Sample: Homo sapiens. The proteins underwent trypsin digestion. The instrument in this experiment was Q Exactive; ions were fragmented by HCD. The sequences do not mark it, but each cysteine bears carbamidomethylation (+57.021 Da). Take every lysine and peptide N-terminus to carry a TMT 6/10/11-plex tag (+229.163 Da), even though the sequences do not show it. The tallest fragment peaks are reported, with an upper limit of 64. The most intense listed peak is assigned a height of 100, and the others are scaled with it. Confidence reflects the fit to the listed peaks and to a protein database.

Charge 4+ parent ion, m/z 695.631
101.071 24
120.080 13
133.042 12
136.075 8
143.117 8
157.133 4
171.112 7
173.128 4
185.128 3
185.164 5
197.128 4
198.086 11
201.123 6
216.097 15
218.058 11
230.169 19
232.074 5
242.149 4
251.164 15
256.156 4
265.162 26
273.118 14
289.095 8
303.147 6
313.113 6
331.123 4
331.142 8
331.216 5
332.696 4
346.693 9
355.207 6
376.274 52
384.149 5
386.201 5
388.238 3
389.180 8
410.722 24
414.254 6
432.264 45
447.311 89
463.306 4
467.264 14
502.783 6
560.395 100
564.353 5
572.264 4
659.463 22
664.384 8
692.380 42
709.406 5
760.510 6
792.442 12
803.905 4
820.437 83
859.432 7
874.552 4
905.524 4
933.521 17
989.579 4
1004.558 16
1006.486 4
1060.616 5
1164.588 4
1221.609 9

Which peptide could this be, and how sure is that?
  TTPYQIACGISQGLADNTVIAK, secure

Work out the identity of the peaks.
y1: 376.27
y2: 447.31
y3: 560.40
y4: 659.46
y5: 760.51
y6: 874.55
y7: 989.58
y8: 1060.62
b1: 331.22
b2: 432.26
b4: 692.38
b5: 820.44
b6: 933.52
b7: 1004.56
b8: 1164.59
b9: 1221.61
b2-H2O: 414.25
a4: 664.38
a5: 792.44
a6: 905.52
internal-GI-CO: 143.12
internal-IA-CO: 157.13
internal-GI: 171.11
internal-IS-CO: 173.13
internal-IA: 185.13
internal-SQ-H2O: 198.09
internal-IS: 201.12
internal-SQ: 216.10
internal-CG: 218.06
internal-AC: 232.07
internal-QI: 242.15
internal-SQG: 273.12
internal-ACG: 289.10
internal-DNT-H2O: 313.11
internal-DNT: 331.12
internal-CGI: 331.14
internal-GISQ: 386.20
internal-PYQ: 389.18
Q immonium: 101.07
C(cam) immonium: 133.04
Y immonium: 136.08
cleaved tag: 230.17

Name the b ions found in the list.
b1, b2, b4, b5, b6, b7, b8 and b9.

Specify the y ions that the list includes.
y1, y2, y3, y4, y5, y6, y7 and y8.